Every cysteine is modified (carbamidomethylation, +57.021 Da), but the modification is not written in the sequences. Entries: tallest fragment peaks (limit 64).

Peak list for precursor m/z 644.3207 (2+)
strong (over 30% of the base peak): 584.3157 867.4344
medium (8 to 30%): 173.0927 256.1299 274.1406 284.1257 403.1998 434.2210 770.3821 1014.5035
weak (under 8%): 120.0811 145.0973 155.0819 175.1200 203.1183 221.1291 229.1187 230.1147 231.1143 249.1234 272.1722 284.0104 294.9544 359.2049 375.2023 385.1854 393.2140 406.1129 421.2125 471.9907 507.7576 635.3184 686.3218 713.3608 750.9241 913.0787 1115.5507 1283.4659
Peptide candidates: {"TATFPGEPGASPR": "very high"}
Modifications: none
Elemental formula: C56H86N16O19
Calculated mass: 1286.6255 Da
Matched intensity: 92%
Protein match: von Willebrand factor C and EGF domain-containing protein (VWCE, Q96DN2)
Protein's organism: Homo sapiens
Observed mass: 1286.627 Da
Fragment annotation:
imm. F: 120.08
a2: 145.10
b2-H2O: 155.08
b2: 173.09
y1: 175.12
int. TF-CO: 221.13
int. TF-H2O: 231.11
int. TF: 249.12
b3-H2O: 256.13
y2: 272.17
b3: 274.14
int. PGE: 284.13
y3: 359.20
a4: 393.21
b4-H2O: 403.20
b4: 421.21
y9++: 434.22
y10++: 507.76
y6: 584.32
prec-H2O++: 635.32
b7-H2O: 686.32
y7: 713.36
y8: 770.38
y9: 867.43
y10: 1014.50
y11: 1115.55

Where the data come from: Organism: Homo sapiens. Fragmentation method: HCD.